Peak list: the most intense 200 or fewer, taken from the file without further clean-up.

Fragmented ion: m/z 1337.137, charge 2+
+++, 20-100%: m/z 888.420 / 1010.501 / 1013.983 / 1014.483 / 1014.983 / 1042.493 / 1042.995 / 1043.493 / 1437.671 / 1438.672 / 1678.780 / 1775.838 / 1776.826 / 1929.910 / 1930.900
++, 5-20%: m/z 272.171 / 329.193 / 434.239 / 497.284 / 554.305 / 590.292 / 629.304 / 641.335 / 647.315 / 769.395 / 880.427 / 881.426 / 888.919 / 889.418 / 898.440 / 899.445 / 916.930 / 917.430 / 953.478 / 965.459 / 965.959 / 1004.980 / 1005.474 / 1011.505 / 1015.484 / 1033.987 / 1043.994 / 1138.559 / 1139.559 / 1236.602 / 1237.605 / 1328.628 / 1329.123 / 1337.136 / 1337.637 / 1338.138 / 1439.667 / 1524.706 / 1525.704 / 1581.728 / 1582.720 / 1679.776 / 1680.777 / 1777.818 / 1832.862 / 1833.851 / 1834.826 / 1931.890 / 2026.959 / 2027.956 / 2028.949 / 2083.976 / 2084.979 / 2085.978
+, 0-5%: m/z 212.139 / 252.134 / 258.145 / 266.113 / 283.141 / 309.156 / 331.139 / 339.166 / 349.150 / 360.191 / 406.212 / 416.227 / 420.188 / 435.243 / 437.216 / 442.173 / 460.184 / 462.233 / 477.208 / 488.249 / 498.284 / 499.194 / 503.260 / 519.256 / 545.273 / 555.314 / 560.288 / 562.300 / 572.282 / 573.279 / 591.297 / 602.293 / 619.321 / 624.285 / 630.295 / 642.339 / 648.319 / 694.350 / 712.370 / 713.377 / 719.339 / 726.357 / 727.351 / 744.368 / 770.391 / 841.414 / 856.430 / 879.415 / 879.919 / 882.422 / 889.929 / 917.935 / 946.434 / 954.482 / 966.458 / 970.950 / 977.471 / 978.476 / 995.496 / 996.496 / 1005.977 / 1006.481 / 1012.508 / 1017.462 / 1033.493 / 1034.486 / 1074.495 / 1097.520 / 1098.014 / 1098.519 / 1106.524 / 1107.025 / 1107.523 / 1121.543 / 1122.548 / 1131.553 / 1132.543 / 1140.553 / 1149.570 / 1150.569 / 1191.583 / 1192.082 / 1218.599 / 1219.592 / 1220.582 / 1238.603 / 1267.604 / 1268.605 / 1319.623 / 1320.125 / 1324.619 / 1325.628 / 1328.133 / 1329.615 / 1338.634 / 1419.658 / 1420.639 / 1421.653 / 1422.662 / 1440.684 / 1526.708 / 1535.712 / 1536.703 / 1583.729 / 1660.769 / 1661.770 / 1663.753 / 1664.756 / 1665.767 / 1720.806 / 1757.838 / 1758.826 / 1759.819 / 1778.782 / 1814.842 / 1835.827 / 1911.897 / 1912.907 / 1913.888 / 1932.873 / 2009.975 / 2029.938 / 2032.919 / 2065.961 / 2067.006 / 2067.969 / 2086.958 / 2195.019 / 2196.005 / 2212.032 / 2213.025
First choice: GFSGLQGPPGPPGSP(ox)GEQGPSGASGPAGPR - 90%
PTMs: oxidation on P15
Explained intensity: 94%
Bonds covered: 25 of 29
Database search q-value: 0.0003
Protein's organism: Homo sapiens
Order taken from the database: G1-S3, P26-A27, P29-R30
Fragment annotation: 252.134 (internal GPP), 258.145 (internal SGL), 272.171 (y2), 283.141 (internal QGP), 309.156 (internal GPPG), 329.193 (y3), 331.139 (b4-H2O), 339.166 (internal PPGS), 349.150 (b4), 406.212 (internal PGPPG), 434.239 (a5), 435.243 (a5 isotope), 462.233 (b5), 497.284 (y5), 498.284 (y5 isotope), 503.260 (internal PPGPPG), 554.305 (y6), 555.314 (y6 isotope), 562.300 (a6), 572.282 (b6-H2O), 590.292 (b6), 591.297 (b6 isotope), 619.321 (a7), 629.304 (b7-H2O), 641.335 (y7), 642.339 (y7 isotope), 647.315 (b7), 648.319 (b7 isotope), 712.370 (y8), 713.377 (y8 isotope), 719.339 (y16 2+), 726.357 (b8-H2O), 744.368 (b8), 769.395 (y9), 841.414 (b9), 856.430 (y10), 879.415 (y20-H2O 2+), 879.919 (y20-H2O 2+ isotope), 880.427 (b10-H2O), 881.426 (b10-H2O isotope), 882.422 (b10-H2O 2nd isotope), 888.420 (y20 2+), 888.919 (y20 2+ isotope), 889.418 (y20 2+ 2nd isotope), 898.440 (b10), 899.445 (b10 isotope), 916.930 (y21 2+), 917.430 (y21 2+ isotope), 917.935 (y21 2+ 2nd isotope), 953.478 (y11), 954.482 (y11 isotope), 965.459 (y22 2+), 965.959 (y22 2+ isotope), 966.458 (y22 2+ 2nd isotope), 995.496 (b11), 996.496 (b11 isotope), 1004.980 (y23-H2O 2+), 1005.474 (y23-H2O 2+ isotope), 1005.977 (y23-H2O 2+ 2nd isotope), 1006.481 (y23-H2O 2+ 3rd isotope), 1010.501 (y12), 1011.505 (y12 isotope), 1012.508 (y12 2nd isotope), 1013.983 (y23 2+), 1014.483 (y23 2+ isotope), 1014.983 (y23 2+ 2nd isotope), 1015.484 (y23 2+ 3rd isotope), 1033.493 (y24-H2O 2+), 1033.987 (y24-NH3 2+), 1034.486 (y24-NH3 2+ isotope), 1042.493 (y24 2+), 1042.995 (y24 2+ isotope), 1043.493 (y24 2+ 2nd isotope), 1043.994 (y24 2+ 3rd isotope), 1097.520 (y25-H2O 2+), 1098.014 (y25-H2O 2+ isotope), 1098.519 (y25-H2O 2+ 2nd isotope), 1106.524 (y25 2+), 1107.025 (y25 2+ isotope), 1107.523 (y25 2+ 2nd isotope), 1121.543 (y13-NH3), 1122.548 (y13-NH3 isotope), 1131.553 (b13-H2O), 1138.559 (y13), 1139.559 (y13 isotope), 1140.553 (y13 2nd isotope), 1149.570 (b13), 1150.569 (b13 isotope), 1191.583 (y27 2+), 1192.082 (y27 2+ isotope), 1218.599 (b14-H2O), 1219.592 (b14-H2O isotope), 1236.602 (b14), 1237.605 (b14 isotope), 1238.603 (b14 2nd isotope), 1267.604 (y14), 1268.605 (y14 isotope), 1324.619 (y15), 1325.628 (y15 isotope), 1328.133 (prec-H2O 2+), 1328.628 (prec-H2O 2+ isotope), 1329.123 (prec-H2O 2+ 2nd isotope), 1329.615 (prec-H2O 2+ 3rd isotope), 1337.136 (prec 2+), 1337.637 (prec 2+ isotope), 1338.138 (prec 2+ 2nd isotope), 1338.634 (prec 2+ 3rd isotope), 1419.658 (y16-H2O), 1420.639 (y16-NH3), 1421.653 (y16-NH3 isotope), 1422.662 (y16-NH3 2nd isotope), 1437.671 (y16), 1438.672 (y16 isotope), 1439.667 (y16 2nd isotope), 1524.706 (y17), 1525.704 (y17 isotope), 1526.708 (y17 2nd isotope), 1535.712 (b17), 1536.703 (b17 isotope), 1581.728 (y18), 1582.720 (y18 isotope), 1583.729 (y18 2nd isotope), 1660.769 (y19-H2O), 1661.770 (y19-H2O isotope), 1678.780 (y19), 1679.776 (y19 isotope), 1680.777 (y19 2nd isotope), 1720.806 (b19), 1775.838 (y20), 1776.826 (y20 isotope), 1777.818 (y20 2nd isotope), 1814.842 (y21-H2O), 1832.862 (y21), 1833.851 (y21 isotope), 1911.897 (y22-H2O), 1912.907 (y22-H2O isotope), 1929.910 (y22), 1930.900 (y22 isotope), 1931.890 (y22 2nd isotope), 2026.959 (y23), 2027.956 (y23 isotope), 2028.949 (y23 2nd isotope), 2029.938 (y23 3rd isotope), 2032.919 (b23), 2065.961 (y24-H2O), 2083.976 (y24), 2084.979 (y24 isotope), 2085.978 (y24 2nd isotope), 2195.019 (y25-NH3), 2196.005 (y25-NH3 isotope), 2212.032 (y25), 2213.025 (y25 isotope)

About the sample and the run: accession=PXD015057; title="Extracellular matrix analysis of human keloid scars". Organism of origin: Homo sapiens. Sample conditions: material: dermis (de-epithelialized skin); extract: 4 M guanidine hydrochloride (integral ECM fraction). The protease here was trypsin. Instrument: Q Exactive.